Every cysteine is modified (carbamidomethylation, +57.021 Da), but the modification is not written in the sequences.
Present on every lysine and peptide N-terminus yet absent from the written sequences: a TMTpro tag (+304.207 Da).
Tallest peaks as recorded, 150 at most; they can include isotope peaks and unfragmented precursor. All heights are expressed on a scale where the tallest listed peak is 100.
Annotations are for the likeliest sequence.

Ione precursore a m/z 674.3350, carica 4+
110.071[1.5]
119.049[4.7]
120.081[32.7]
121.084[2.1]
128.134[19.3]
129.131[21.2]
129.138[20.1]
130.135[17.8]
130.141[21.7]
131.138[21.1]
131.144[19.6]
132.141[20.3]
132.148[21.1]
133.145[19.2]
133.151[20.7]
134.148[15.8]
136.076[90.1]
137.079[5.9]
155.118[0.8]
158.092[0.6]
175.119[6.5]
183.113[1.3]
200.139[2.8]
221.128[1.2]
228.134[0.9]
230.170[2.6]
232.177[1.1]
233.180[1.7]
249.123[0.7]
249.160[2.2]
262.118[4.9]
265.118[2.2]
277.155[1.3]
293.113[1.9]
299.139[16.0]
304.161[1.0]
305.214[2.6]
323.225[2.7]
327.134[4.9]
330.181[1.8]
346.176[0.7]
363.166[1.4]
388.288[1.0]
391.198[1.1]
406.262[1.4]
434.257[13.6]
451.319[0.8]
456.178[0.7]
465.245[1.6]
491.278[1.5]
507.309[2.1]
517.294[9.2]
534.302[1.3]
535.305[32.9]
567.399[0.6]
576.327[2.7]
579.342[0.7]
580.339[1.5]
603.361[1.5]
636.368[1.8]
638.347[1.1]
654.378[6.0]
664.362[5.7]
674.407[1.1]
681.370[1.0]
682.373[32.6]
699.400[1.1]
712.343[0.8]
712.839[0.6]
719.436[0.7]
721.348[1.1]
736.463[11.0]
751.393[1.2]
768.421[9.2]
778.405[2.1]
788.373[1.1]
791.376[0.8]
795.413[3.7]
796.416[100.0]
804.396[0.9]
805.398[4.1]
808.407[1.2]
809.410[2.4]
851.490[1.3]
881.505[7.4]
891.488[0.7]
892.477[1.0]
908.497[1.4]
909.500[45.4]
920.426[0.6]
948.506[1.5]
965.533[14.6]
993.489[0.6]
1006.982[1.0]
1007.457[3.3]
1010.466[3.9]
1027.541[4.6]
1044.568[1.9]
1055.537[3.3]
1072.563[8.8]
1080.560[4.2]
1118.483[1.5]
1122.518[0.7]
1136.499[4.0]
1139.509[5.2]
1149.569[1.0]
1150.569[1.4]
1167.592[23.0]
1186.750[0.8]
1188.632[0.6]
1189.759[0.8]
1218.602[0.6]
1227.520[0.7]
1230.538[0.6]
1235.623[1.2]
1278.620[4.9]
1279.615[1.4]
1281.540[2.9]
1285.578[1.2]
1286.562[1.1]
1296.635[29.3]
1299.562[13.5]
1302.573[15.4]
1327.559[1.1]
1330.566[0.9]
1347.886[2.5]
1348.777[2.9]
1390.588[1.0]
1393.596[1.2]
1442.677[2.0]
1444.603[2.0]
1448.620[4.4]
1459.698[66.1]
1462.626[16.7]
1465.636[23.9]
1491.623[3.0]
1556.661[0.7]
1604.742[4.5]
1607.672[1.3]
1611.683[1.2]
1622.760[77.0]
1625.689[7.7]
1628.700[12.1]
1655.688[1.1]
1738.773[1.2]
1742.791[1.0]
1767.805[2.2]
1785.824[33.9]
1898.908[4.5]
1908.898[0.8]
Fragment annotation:
- 120.081: imm F
- 121.084: imm F 13C
- 128.134: reporter ion
- 129.131: reporter ion
- 129.138: reporter ion
- 130.135: reporter ion
- 130.141: reporter ion
- 131.138: reporter ion
- 131.144: reporter ion
- 132.141: reporter ion
- 132.148: reporter ion
- 133.145: reporter ion
- 133.151: reporter ion
- 134.148: reporter ion
- 136.076: imm Y
- 137.079: imm Y 13C
- 158.092: y1-NH3
- 175.119: y1
- 200.139: internal NL-CO
- 221.128: internal TF-CO
- 228.134: internal NL
- 249.123: internal TF
- 249.160: internal LY-CO
- 262.118: internal FN
- 265.118: internal YE-CO
- 277.155: internal LY
- 293.113: internal YE
- 299.139: internal YY-CO
- 304.161: y2
- 305.214: intact tag
- 327.134: internal YY
- 363.166: internal TFN
- 391.198: internal NLY
- 406.262: a1
- 434.257: b1
- 456.178: internal YYE
- 507.309: a2
- 517.294: b2-H2O
- 535.305: b2
- 654.378: a3
- 664.362: b3-H2O
- 682.373: b3
- 719.436: y3-NH3
- 721.348: y9-H2O(2+)
- 736.463: y3
- 768.421: a4
- 778.405: b4-H2O
- 796.416: b4
- 851.490: y4
- 881.505: a5
- 891.488: b5-H2O
- 892.477: b5-NH3
- 909.500: b5
- 948.506: y5-NH3
- 965.533: y5
- 1006.982: y13(2+)
- 1044.568: a6
- 1055.537: b6-NH3
- 1072.563: b6
- 1080.560: y6
- 1122.518: y15-NH3(2+)
- 1150.569: y7-NH3
- 1167.592: y7
- 1218.602: b7-NH3
- 1235.623: b7
- 1278.620: y8-H2O
- 1279.615: y8-H2O 13C
- 1296.635: y8
- 1442.677: y9-NH3
- 1459.698: y9
- 1604.742: y10-H2O
- 1622.760: y10
- 1767.805: y11-H2O
- 1785.824: y11
- 1898.908: y12
Possible sequences:
1. ETFNLYYYESDNDKER - 99%
Error: +0.1 ppm
Intensity explained: 83%
Bond coverage: 15 of 15
Protein match: receptor protein-tyrosine kinase (Epha4, D3ZZK3)

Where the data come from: The biological material was derived from Rattus norvegicus. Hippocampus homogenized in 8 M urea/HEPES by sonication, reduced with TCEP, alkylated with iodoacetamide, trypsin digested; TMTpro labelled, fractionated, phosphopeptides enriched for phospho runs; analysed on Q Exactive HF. Sample details: material: hippocampus; time: aged (70 weeks old at start); tmt mix: ethanol gavage and water gavage rats; fraction: 21. Peptides were produced with trypsin as the protease. Instrument of acquisition: Q Exactive HF.